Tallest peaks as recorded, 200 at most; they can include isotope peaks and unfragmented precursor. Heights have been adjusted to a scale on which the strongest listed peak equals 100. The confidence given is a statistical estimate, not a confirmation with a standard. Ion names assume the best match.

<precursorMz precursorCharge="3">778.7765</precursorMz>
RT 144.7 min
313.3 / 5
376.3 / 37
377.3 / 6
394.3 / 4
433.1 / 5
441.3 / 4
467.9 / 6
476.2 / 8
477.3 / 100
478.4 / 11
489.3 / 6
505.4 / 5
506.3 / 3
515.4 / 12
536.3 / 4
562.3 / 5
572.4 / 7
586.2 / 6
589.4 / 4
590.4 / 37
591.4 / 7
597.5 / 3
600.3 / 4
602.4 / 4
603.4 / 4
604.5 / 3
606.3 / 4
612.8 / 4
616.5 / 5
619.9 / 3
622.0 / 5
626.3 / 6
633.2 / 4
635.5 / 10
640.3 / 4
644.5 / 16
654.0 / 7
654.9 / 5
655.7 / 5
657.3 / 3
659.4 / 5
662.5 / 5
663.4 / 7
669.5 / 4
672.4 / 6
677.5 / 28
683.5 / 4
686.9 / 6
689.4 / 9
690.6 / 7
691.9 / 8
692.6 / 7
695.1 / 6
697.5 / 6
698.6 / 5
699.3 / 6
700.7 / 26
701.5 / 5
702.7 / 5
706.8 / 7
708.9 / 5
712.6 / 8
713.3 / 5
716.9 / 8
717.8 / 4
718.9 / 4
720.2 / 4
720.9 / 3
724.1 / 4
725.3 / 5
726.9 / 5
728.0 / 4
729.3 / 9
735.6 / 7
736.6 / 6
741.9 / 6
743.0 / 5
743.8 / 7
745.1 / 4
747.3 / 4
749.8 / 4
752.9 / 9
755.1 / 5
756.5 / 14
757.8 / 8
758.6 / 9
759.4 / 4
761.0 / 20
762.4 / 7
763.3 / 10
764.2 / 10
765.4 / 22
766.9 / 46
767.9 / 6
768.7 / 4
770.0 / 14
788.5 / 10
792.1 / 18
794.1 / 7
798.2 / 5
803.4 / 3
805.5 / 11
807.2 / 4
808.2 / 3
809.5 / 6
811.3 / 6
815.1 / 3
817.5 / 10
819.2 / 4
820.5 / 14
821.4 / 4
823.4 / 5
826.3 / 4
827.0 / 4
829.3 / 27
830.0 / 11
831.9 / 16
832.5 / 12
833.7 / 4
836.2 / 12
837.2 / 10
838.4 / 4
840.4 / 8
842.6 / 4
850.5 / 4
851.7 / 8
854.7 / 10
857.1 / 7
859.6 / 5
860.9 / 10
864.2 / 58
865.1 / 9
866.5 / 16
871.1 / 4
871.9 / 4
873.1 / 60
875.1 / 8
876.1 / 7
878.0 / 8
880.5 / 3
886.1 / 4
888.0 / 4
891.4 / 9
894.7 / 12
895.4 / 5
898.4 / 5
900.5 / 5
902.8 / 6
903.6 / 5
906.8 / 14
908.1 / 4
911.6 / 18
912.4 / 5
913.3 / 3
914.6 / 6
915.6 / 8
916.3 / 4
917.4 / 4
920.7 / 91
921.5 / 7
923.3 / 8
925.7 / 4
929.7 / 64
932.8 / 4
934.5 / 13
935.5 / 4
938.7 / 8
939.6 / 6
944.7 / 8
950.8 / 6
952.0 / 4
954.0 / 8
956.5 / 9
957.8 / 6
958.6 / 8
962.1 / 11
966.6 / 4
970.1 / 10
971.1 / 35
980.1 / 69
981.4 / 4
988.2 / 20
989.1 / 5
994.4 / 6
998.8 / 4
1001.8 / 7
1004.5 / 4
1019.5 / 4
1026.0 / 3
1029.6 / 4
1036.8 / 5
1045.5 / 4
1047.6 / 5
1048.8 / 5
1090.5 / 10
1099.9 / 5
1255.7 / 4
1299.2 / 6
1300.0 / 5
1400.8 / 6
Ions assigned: y1 (376.3) | y1 13C (377.3) | y2 (477.3) | y2 13C (478.4) | b7++ (515.4) | y3 (590.4) | y3 13C (591.4) | b9-H2O++ (635.5) | b9++ or y9-H2O++ (644.5) | b6 (672.4) | y4 (677.5) | b11-H2O++ (756.5) | b11++ (765.4) | y5-NH3 (788.5) | y5 (805.5) | b12-H2O++ (820.5) | y10++ (831.9) | b13-H2O++ (864.2) | b13++ (873.1) | b14-H2O++ (920.7) | b14++ (929.7) | y6 (934.5) | y6 13C (935.5) | b15-H2O++ (971.1) | b15++ (980.1) | y7 (1047.6) | b10 (1400.8)
Proposed sequence: SEIQTLK[TMT6plex]EEIEQSLTK[TMT6plex]
Estimated confidence: 0.99
PTMs: a TMT 6/10/11-plex tag on K7 and a TMT 6/10/11-plex tag on K16
Chemical formula: C96[13C]8H178N22[15N]2O35
Theoretical neutral mass: 2333.3096 Da
Matched intensity: 40%
Source protein: E3 ubiquitin/ISG15 ligase TRIM25 (TRIM25, Q14258)
Residues the ladder does not order: S1-L6

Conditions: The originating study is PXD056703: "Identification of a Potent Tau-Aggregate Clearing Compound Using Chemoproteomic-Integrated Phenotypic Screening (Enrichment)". The sample was obtained from Homo sapiens. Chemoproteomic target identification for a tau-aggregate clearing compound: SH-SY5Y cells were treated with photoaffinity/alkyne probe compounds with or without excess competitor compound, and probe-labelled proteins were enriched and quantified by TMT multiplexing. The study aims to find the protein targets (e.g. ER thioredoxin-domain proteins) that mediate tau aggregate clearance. Recorded for this sample: strain: SH-SY5Y; material: cell lysate; extract: streptavidin enrichment of probe-labelled proteins. Proteins were subjected to digestion with trypsin. MS/MS on Orbitrap Fusion Lumos, fragmentation by CID. Expect fragment mass errors of up to 0.5 m/z.